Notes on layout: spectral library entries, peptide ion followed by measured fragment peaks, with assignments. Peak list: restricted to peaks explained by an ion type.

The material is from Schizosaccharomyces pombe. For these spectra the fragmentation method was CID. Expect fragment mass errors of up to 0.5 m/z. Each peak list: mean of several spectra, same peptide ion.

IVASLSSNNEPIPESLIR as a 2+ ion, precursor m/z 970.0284
401.30 2 y3
488.40 17 y4
696.50 3 y6-H2O
714.50 100 y6
715.40 14 y6 M+1
784.90 2 y14++
828.60 7 y15++
886.40 3 b9
924.60 56 y8
925.50 8 y8 M+1
998.50 7 b10-NH3
1015.50 18 b10
1053.60 8 y9
1054.60 3 y9 M+1
1167.80 5 y10
1207.60 17 b12-H2O
1208.70 10 b12-H2O M+1
1225.60 41 b12
1226.60 16 b12 M+1
1368.70 5 y12
1434.80 3 b14-NH3
1435.70 2 b14-NH3 M+1
1451.80 13 b14
1452.90 2 b14 M+1
1455.80 4 y13
1538.90 3 b15
1634.90 3 b16-NH3
1747.90 6 b17-NH3
1764.90 7 b17
Confidence: high, 99%

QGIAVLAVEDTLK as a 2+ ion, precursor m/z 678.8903
282.20 3 b3-NH3
299.20 4 b3
353.30 6 b4-NH3
361.30 3 y3
452.30 12 b5-NH3
476.30 6 y4
564.40 3 b6-H2O
565.30 9 b6-NH3
582.50 2 b6
605.40 13 y5
606.30 3 y5 M+1
636.40 7 b7-NH3
637.30 3 b7-NH3 M+1
669.90 100 precursor-H2O++
704.40 15 y6
775.50 25 y7
776.40 4 y7 M+1
881.50 3 b9
888.50 36 y8
889.50 6 y8 M+1
978.50 3 b10-H2O
987.60 6 y9
1058.60 13 y10
1059.60 3 y10 M+1
Confidence: high, 99%

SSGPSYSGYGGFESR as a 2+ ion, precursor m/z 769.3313
262.20 7 y2
391.30 6 y3
398.20 3 b5-H2O
538.30 5 y4
561.30 14 b6-H2O
562.30 3 b6-H2O M+1
579.30 7 b6
595.30 15 y5
596.40 7 y5 M+1
648.40 3 b7-H2O
652.30 48 y6
653.70 48 y12++
666.30 3 b7
673.50 13 y13-H2O++
682.50 74 y13++
695.40 4 a8
725.90 5 y14++
760.20 28 precursor-H2O++
815.30 16 y7
816.40 5 y7 M+1
868.40 9 b9-H2O
872.40 51 y8
873.40 14 y8 M+1
925.30 3 b10-H2O
941.50 4 y9-H2O
959.40 100 y9
960.40 33 y9 M+1
1122.50 21 y10
1123.50 9 y10 M+1
1129.40 3 b12-H2O
1147.50 3 b12
1209.60 5 y11
1258.50 4 b13-H2O
1276.40 5 b13
Confidence: high, 99%

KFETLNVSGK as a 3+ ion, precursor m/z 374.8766
129.10 4 y1-H2O
204.10 5 y2
252.70 34 y5++
291.20 39 y3
310.10 34 b5++
359.90 8 y7++
367.20 25 b6++
390.30 29 y4
405.20 4 b3
407.90 9 b7-H2O++
416.80 23 b7++
460.40 5 b8++
504.30 100 y5
505.40 11 y5 M+1
506.30 38 b4
507.30 6 b4 M+1
619.40 30 b5
620.40 6 b5 M+1
733.40 16 b6
Confidence: high, 99%

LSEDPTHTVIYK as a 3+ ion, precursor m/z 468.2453
173.20 4 a2
201.00 10 b2
390.90 2 b7++
427.30 4 b4-H2O
428.20 1 b4-H2O M+1
445.20 13 b4
470.80 3 y8-H2O++
479.90 44 y8++
528.40 2 y9-H2O++
537.50 19 y9++
592.90 60 y10-H2O++
601.90 88 y10++
623.30 3 y5
636.50 12 y11-H2O++
645.40 100 y11++
Confidence: high, 99%